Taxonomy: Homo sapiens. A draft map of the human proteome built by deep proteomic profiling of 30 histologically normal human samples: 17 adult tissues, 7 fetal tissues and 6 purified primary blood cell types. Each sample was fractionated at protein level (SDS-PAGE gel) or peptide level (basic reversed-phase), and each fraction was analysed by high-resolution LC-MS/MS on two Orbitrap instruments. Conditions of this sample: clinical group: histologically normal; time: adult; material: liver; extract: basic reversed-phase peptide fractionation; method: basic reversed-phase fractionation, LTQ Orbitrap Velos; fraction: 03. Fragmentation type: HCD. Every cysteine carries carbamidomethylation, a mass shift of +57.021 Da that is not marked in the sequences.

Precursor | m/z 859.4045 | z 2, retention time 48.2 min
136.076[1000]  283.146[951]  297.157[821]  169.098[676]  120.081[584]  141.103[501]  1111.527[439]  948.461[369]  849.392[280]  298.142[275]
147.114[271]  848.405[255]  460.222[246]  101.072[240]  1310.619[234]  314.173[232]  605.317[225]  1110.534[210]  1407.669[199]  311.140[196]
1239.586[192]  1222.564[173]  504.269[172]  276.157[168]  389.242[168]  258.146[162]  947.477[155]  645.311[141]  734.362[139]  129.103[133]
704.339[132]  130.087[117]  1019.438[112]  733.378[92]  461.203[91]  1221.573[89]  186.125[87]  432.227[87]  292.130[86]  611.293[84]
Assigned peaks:
- y1 +K, 147.114
- y2 +E, 276.157
- y3 +L, 389.242
- y4 +D, 504.269
- y5 +T, 605.317
- y6 +Q[+0.9840], 734.362
- y7 +D, 849.392
- y8 +V, 948.461
- y9 +Y, 1111.527
- y10 +Q, 1239.586
- y11 +A, 1310.619
- y12 +P, 1407.669
- y12²⁺, 704.339
- b2 +YF, 311.140
- y1-H2O, 129.103
- y1-NH3, 130.087
- y2-H2O, 258.146
- y10-H2O, 1221.573
- y10-NH3, 1222.564
- y10-H2O²⁺, 611.293
- a2, 283.146
- int. PA-CO, 141.103
- int. PA, 169.098
- int. QY, 292.130
- int. PAQ, 297.157
- int. PAQY, 460.222
- imm Q, 101.072
- imm F, 120.081
- imm Y, 136.076
Sequence: YFPAQYVDQ[+0.9840]TDLEK
Probability: 0.85
Other candidates: YFPAQ[+0.9840]YVDQTDLEK (0.10)
The site of the modification is ambiguous.
Modified residues: deamidation on Q9 | Formula: C79H112N16O27 | Calculated mass: 1716.7883 Da | Mass error: +3.6 ppm | Cleavages seen: 12 of 13 | Protein match: Hydroxymethylglutaryl-CoA synthase, mitochondrial (HMGCS2, P54868) | Taxon: Homo sapiens | Measured neutral mass: 1716.794 Da | Residues the ladder does not order: Y1-F2